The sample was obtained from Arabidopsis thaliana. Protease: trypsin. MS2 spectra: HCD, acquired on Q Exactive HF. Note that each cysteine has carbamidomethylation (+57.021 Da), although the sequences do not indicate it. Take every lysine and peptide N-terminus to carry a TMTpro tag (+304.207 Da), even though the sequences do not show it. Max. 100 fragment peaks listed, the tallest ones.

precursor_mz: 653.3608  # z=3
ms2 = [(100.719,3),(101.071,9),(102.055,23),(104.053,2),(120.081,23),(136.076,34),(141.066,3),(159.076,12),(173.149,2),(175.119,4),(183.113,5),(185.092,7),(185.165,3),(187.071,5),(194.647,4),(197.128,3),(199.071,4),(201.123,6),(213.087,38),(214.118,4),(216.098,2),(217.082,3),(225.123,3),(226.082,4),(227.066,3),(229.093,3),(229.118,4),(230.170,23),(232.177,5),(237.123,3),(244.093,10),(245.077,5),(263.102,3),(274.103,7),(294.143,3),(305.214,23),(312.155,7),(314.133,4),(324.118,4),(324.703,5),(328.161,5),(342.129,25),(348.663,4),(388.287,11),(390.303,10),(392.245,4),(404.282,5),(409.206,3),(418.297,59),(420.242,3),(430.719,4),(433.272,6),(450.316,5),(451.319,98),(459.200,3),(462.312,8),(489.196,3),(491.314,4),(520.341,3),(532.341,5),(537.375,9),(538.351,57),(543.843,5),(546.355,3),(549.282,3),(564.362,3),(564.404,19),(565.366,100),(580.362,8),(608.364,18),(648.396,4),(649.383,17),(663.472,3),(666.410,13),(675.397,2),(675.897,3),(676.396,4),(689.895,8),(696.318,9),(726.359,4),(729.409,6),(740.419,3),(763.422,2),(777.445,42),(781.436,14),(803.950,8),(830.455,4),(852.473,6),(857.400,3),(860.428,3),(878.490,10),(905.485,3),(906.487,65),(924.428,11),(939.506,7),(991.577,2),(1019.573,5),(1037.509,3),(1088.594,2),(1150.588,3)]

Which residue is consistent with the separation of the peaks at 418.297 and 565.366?
Taking the difference yields 147.069, in agreement with phenylalanine (F), residue mass 147.068.

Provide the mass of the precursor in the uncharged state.
Result 1957.061 Da; calc: (m/z − 1.00728) × 3.

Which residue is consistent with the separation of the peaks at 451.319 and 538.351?
Subtraction gives 87.032, which matches the residue mass of serine (S) (87.032).

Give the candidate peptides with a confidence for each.
LFPDEISADQSK
Confidence: 0.99
Also possible: none

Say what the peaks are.
101.07: imm(Q)
102.06: imm(E)
120.08: imm(F)
141.07: internal SA-H2O
159.08: internal SA
183.11: internal IS-H2O
185.09: internal PD-CO
187.07: internal AD
201.12: internal IS
213.09: internal PD
216.10: internal QS
217.08: internal DE-CO
227.07: internal DE-H2O
244.09: internal DQ
245.08: internal DE
274.10: internal SAD
305.21: whole tag
324.12: internal PDE-H2O
324.70: y(3)-H2O^2
342.13: internal PDE
390.30: a(1)
418.30: b(1)
451.32: y(1)
489.20: internal FPDE
520.34: y(2)-H2O
537.38: a(2)
538.35: y(2)
565.37: b(2)
648.40: y(3)-H2O
649.38: y(3)-NH3
666.41: y(3)
763.42: y(4)-H2O
777.45: b(4)
781.44: y(4)
852.47: y(5)
878.49: a(5)
906.49: b(5)
939.51: y(6)
991.58: a(6)
1019.57: b(6)
1088.59: b(7)-H2O

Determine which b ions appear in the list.
b1, b2, b4, b5 and b6.